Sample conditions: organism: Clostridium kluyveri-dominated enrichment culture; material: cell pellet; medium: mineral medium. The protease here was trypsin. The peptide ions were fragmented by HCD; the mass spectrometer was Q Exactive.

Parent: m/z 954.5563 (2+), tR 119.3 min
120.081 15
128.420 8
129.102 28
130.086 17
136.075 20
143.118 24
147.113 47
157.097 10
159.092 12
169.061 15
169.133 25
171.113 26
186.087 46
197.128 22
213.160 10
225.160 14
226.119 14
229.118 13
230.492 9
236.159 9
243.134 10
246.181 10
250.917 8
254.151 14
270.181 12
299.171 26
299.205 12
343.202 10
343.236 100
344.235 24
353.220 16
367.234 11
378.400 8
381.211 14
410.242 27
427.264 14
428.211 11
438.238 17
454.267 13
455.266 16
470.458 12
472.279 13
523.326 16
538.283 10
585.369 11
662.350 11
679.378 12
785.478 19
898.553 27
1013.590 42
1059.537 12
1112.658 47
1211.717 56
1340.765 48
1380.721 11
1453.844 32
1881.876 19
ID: VGIGQLEVVDLSILEPVK (confidence 0.99)
Modifications: none
Formula: C87H150N20O27
Calculated mass: 1907.0979 Da
Matched intensity: 68%
Backbone bonds with an ion: 14 of 17
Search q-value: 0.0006
Residues whose order the peaks leave open: V1-G2, G4-Q5, S12-I13
Fragment assignments: 343.236 (y3), 1211.717 (y11), 1340.765 (y12), 147.113 (y1), 1112.658 (y10), 186.087 (int(GQ)), 1013.590 (y9), 1453.844 (y13), 129.102 (a2), 898.553 (y8), 171.113 (int(GI)), 299.171 (int(IGQ)), 169.133 (int(PV-CO)), 143.118 (int(GI-CO)), 197.128 (int(PV)), 785.478 (y7), 130.086 (y1-NH3), 438.238 (b5-NH3), 455.266 (b5), 427.264 (a5), 229.118 (int(EV)), 454.267 (y4-H2O), 472.279 (y4), 679.378 (b7-H2O), 270.181 (b3), 585.369 (y5), 157.097 (b2), 246.181 (y2), 243.134 (int(LE))